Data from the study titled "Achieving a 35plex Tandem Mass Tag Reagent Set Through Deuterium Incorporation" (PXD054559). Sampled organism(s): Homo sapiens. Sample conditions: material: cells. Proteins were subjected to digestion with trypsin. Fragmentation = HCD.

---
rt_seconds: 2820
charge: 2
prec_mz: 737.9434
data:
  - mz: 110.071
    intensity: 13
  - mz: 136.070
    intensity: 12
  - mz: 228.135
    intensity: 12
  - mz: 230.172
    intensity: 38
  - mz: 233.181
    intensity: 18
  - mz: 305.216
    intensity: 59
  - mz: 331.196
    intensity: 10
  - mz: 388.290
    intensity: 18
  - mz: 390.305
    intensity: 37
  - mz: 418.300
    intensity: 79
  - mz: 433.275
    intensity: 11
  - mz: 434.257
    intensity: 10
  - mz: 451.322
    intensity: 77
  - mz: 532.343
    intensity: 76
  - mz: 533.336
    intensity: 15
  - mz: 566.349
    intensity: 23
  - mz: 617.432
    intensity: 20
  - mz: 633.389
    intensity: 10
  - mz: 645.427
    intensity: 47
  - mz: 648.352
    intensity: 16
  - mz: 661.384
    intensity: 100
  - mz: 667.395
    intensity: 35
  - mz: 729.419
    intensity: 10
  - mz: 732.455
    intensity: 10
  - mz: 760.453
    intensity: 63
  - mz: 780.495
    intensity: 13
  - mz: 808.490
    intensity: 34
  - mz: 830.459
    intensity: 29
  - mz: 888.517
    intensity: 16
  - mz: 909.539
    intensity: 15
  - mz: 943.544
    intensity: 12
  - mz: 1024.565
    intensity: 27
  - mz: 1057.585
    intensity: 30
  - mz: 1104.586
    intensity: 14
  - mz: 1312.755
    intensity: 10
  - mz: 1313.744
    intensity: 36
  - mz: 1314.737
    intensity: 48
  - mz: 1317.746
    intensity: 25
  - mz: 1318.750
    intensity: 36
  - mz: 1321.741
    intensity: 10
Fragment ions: y(1) +K[TMTpro] at 451.322, y(2) +D at 566.349, y(3) +T at 667.395, y(4) +Y at 830.459, y(5) +L at 943.544, y(6) +N at 1057.585, b(1) +[TMTpro]-I at 418.300, b(2) +N at 532.343, b(3) +L at 645.427, b(4) +Y at 808.490, b(5) +T at 909.539, b(6) +D at 1024.565, a(1) at 390.305, a(3) at 617.432, a(4) at 780.495, int(NL) at 228.135, tag ion at 305.216
Ranked matches:
1) [TMTpro]-INLYTDK[TMTpro] 99%
Modifications: a TMTpro tag on the N-terminus and a TMTpro tag on K7 | Chemical formula: C55[13C]14H113N11[15N]4O19 | Calculated monoisotopic mass: 1473.8688 Da | Matched intensity: 53% | Bond coverage: 6 of 6 | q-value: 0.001 | Protein's organism: Homo sapiens | Measured neutral mass: 1473.872 Da | Specificity: one end was not made by the enzyme | Order taken from the database: none